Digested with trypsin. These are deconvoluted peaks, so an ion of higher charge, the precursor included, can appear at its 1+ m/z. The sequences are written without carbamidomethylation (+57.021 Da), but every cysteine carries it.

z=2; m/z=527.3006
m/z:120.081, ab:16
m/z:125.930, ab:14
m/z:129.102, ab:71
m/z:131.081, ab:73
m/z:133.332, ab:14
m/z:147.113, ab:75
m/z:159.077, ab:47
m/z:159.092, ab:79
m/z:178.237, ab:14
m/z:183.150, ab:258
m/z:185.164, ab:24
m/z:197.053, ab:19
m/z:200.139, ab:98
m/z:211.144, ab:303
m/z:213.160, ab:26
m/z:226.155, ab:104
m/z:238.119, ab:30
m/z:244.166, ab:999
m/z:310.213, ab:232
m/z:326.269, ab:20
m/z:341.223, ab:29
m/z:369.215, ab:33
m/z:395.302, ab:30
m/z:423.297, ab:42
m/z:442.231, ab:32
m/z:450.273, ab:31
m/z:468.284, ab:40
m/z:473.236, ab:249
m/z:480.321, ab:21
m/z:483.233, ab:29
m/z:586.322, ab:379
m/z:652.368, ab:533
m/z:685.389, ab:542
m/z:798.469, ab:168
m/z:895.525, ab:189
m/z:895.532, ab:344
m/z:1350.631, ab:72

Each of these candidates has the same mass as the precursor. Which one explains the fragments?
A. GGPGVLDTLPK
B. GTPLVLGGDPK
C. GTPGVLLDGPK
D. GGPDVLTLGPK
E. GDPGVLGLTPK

B.

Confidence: high, 99%
Fragment matches: 147.113 is y1; 244.166 is y2; 473.236 is y5; 586.322 is y6; 685.389 is y7; 798.469 is y8; 895.525 is y9; 159.077 is b2; 369.215 is b4; 468.284 is b5; 129.102 is y1-H2O; 226.155 is y2-H2O; 238.119 is b3-H2O; 450.273 is b5-H2O; 131.081 is a2; 183.150 is int. PL-CO; 185.164 is int. LV-CO; 211.144 is int. PL; 213.160 is int. LV; 310.213 is int. PLV; 423.297 is int. PLVL; 480.321 is int. PLVLG